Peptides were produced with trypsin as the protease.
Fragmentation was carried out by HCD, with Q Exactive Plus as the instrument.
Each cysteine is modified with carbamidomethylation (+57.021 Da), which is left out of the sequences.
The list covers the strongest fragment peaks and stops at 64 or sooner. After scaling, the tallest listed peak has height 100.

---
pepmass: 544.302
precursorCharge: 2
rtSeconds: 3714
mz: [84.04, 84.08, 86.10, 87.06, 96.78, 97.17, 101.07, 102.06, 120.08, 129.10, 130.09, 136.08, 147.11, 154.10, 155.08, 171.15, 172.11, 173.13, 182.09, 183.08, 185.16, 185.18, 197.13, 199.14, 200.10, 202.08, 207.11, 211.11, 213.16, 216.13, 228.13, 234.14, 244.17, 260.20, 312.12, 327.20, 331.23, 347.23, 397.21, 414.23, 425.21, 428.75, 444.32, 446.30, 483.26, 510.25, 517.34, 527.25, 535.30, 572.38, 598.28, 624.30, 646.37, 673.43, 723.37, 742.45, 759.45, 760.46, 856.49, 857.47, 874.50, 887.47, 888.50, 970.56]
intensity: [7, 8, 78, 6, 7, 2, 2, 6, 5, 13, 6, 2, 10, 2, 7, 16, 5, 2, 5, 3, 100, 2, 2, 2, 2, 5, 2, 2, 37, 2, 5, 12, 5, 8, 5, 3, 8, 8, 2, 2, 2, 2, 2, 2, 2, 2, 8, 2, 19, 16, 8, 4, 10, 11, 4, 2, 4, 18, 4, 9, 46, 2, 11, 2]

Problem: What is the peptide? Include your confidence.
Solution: QAELEAVISK
P(correct): 99%
Alternative assignments: none close

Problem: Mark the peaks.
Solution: {"Imm-E-H2O": 84.04, "Imm-K-NH3": 84.08, "Imm-L/I": 86.10, "a1": 101.07, "Imm-E": 102.06, "y1-H2O": 129.10, "y1-NH3": 130.09, "y1": 147.11, "a2": 172.11, "b2-H2O": 182.09, "b2-NH3": 183.08, "b2": 200.10, "y2-H2O": 216.13, "y2": 234.14, "b3-NH3": 312.12, "y3": 347.23, "b4-NH3": 425.21, "y4": 446.30, "y5": 517.34, "precursor-H2O^2+": 535.30, "b6-H2O": 624.30, "y6": 646.37, "b7-H2O": 723.37, "y7-NH3": 742.45, "y7": 759.45, "y8": 888.50}
Probably mixed in: VLNSTGALALK, charge 2, m/z 543.83; its peaks: b2 213.16, y2 260.20, b3 327.20, y3 331.23, b4 414.23, y4 444.32, y6 572.38, y7 673.43, y8 760.46, y9 874.50